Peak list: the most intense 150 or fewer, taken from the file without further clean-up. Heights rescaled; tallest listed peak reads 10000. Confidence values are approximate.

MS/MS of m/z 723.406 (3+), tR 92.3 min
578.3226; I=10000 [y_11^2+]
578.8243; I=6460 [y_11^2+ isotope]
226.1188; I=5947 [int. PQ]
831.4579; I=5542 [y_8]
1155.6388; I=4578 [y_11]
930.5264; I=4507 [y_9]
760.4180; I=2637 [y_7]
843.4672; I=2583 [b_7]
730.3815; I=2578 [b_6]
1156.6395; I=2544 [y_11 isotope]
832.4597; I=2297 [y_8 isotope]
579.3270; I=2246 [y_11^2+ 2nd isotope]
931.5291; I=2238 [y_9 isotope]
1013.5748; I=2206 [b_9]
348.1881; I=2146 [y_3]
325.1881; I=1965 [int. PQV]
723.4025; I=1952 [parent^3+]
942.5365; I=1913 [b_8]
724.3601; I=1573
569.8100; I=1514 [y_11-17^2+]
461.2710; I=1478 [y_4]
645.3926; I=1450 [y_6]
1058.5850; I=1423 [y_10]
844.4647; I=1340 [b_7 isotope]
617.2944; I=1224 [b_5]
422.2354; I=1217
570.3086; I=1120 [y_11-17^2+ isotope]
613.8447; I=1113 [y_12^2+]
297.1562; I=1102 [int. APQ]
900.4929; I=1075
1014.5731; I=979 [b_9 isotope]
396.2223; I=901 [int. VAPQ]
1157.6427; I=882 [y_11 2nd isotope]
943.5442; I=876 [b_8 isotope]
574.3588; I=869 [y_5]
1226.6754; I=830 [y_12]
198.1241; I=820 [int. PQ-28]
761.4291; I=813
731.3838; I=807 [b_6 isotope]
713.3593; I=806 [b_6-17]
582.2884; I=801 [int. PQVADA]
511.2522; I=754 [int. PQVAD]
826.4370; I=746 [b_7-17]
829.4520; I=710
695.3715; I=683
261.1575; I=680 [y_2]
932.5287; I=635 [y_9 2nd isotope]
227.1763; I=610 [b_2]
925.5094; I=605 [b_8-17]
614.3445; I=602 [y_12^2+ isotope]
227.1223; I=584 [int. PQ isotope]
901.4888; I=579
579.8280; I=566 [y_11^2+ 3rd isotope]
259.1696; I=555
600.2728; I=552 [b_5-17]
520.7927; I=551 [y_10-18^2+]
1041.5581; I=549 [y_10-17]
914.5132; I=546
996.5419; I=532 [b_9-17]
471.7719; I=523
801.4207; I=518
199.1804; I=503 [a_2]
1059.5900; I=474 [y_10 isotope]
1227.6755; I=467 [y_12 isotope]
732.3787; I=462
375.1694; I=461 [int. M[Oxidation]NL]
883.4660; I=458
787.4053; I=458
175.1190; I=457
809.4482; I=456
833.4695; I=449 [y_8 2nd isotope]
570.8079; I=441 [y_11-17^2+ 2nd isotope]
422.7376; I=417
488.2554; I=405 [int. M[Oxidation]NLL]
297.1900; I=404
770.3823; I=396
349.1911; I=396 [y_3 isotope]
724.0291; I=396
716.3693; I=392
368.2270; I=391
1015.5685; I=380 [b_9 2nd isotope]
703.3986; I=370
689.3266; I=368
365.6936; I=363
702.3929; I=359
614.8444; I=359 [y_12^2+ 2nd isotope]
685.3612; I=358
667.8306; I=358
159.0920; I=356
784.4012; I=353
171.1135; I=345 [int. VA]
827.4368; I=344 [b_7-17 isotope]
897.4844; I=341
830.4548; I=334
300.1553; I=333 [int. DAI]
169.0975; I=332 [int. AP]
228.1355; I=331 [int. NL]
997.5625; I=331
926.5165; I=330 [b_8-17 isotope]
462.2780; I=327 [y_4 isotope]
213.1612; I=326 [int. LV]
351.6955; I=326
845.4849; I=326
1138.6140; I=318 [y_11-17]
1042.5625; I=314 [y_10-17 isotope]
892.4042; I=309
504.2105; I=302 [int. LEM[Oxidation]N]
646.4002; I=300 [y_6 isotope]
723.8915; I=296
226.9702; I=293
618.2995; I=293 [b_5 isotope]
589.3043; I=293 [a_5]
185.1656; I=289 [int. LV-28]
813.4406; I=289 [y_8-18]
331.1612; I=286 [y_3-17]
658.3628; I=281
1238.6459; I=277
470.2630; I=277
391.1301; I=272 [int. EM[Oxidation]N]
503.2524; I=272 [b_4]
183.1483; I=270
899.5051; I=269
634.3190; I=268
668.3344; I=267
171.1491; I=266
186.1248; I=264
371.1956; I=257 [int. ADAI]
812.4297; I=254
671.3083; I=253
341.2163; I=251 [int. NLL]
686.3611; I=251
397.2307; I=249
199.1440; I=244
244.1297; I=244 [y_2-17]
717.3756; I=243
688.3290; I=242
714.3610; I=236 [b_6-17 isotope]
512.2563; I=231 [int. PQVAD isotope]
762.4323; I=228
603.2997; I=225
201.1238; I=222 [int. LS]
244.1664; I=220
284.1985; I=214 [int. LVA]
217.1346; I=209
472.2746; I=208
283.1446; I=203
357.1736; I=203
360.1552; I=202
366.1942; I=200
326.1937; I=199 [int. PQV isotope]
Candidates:
#1 LLEM[Oxidation]NLLVAPQVADAILSNK [confident, 99%]
PTMs: oxidation on M4
Matched intensity: 81%
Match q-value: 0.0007
Protein: Clathrin heavy chain (WBGene00272192, A0A2A6BAN3)
Position in protein: 584-603
Neutral mass: 2167.196 Da

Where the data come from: The study covers Caenorhabditis briggsae and Pristionchus pacificus. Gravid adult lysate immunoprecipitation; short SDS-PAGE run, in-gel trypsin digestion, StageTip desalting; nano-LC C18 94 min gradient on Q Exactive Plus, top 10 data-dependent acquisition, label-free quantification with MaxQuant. Experimental condition: material: whole animals (gravid adults); genotype: wild type; treatment: IgG control (rabbit IgG); time: adult; extract: immunoprecipitation. The protease used was trypsin. Instrument used: Q Exactive Plus. Fragmentation used: HCD.